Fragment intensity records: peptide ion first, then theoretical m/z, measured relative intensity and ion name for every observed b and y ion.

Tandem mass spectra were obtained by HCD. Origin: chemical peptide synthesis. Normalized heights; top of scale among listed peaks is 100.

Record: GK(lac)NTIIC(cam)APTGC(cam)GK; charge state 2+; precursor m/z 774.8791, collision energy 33
	147.113,23 [y_1]
	204.134,19 [y_2]
	258.145,100 [b_2]
	372.188,32 [b_3]
	421.186,21 [y_4]
	473.235,37 [b_4]
	586.320,9 [b_5]
	1291.613,14 [y_12]

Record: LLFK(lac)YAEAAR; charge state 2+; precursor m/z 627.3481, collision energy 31
	175.119,29 [y_1]
	227.175,46 [b_2]
	246.156,8 [y_2]
	317.193,13 [y_3]
	374.244,4 [b_3]
	440.730,12 [y_7²⁺]
	446.236,13 [y_4]
	514.264,18 [y_8²⁺]
	517.273,39 [y_5]
	540.292,1 [b_9²⁺]
	570.806,1 [y_9²⁺]
	574.360,2 [b_4]
	680.336,100 [y_6]
	880.452,44 [y_7]
	937.503,2 [b_7]
	1027.521,61 [y_8]
	1140.605,4 [y_9]

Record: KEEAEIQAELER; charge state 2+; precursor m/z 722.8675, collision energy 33
	175.119,69 [y_1]
	258.145,15 [b_2]
	304.162,13 [y_2]
	387.187,13 [b_3]
	417.246,22 [y_3]
	458.225,22 [b_4]
	546.288,14 [y_4]
	587.267,19 [b_5]
	617.325,28 [y_5]
	700.351,8 [b_6]
	745.384,49 [y_6]
	828.410,4 [b_7]
	858.468,63 [y_7]
	899.447,3 [b_8]
	987.511,55 [y_8]
	1028.490,3 [b_9]
	1058.548,65 [y_9]
	1187.590,100 [y_10]
	1316.633,90 [y_11]

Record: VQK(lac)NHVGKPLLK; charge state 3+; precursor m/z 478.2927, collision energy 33
	147.113,100 [y_1]
	187.144,22 [y_3²⁺]
	228.134,29 [b_2]
	260.197,51 [y_2]
	446.292,12 [y_8²⁺]
	470.334,75 [y_4]
	503.314,12 [y_9²⁺]
	542.293,9 [b_4]
	603.372,61 [y_10²⁺]
	655.450,50 [y_6]
	667.401,31 [y_11²⁺]
	679.352,15 [b_5]
	754.519,27 [y_7]

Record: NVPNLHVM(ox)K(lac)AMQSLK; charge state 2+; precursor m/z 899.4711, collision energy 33
	147.113,28 [y_1]
	214.119,22 [b_2]
	260.197,15 [y_2]
	347.229,21 [y_3]
	475.287,17 [y_4]
	677.365,17 [y_6]
	792.915,100 [y_13²⁺]
	877.481,16 [y_7]
	1024.517,24 [y_8]
	1123.585,21 [y_9]
	1260.644,22 [y_10]
	1323.655,15 [b_11]
	1584.824,14 [y_13]

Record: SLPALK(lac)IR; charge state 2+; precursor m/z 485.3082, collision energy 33
	175.119,26 [y_1]
	201.123,8 [b_2]
	288.203,10 [y_2]
	298.176,3 [b_3]
	301.205,2 [y_4²⁺]
	369.213,1 [b_4]
	385.250,100 [y_6²⁺]
	482.297,11 [b_5]
	488.319,20 [y_3]
	601.403,69 [y_4]
	672.440,85 [y_5]
	769.493,94 [y_6]

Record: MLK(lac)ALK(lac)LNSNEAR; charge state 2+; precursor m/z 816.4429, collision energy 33
	175.119,31 [y_1]
	245.132,8 [b_2]
	246.156,17 [y_2]
	445.248,63 [b_3]
	489.242,6 [y_4]
	516.285,23 [b_4]
	576.274,13 [y_5]
	629.369,5 [b_5]
	690.317,50 [y_6]
	803.401,64 [y_7]
	829.485,5 [b_6]
	1003.517,68 [y_8]
	1116.601,72 [y_9]
	1187.638,100 [y_10]
	1387.754,31 [y_11]

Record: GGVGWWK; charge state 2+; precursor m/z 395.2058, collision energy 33
	115.050,14 [b_2]
	147.113,66 [y_1]
	214.119,9 [b_3]
	333.192,100 [y_2]
	519.271,13 [y_3]
	576.293,83 [y_4]
	675.361,6 [y_5]

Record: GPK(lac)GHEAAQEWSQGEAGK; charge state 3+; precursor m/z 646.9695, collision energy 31
	147.113,45 [y_1]
	155.081,11 [b_2]
	204.134,38 [y_2]
	275.143,4 [b_5²⁺]
	275.171,46 [y_3]
	338.667,12 [y_7²⁺]
	339.664,23 [b_6²⁺]
	355.198,17 [b_3]
	375.182,33 [b_7²⁺]
	404.214,15 [y_4]
	410.701,21 [b_8²⁺]
	431.706,12 [y_8²⁺]
	461.235,53 [y_5]
	474.730,14 [b_9²⁺]
	496.228,2 [y_9²⁺]
	539.252,26 [b_10²⁺]
	549.278,7 [b_5]
	560.257,12 [y_10²⁺]
	589.294,36 [y_6]
	675.807,5 [b_12²⁺]
	676.326,100 [y_7]
	678.321,20 [b_6]
	749.358,24 [b_7]
	764.345,2 [y_14²⁺]
	768.347,3 [b_14²⁺]
	792.856,4 [y_15²⁺]
	820.395,44 [b_8]
	862.405,32 [y_8]
	868.387,3 [b_16²⁺]
	948.453,12 [b_9]
	991.448,22 [y_9]
	1077.496,29 [b_10]
	1119.506,6 [y_10]
	1263.575,1 [b_11]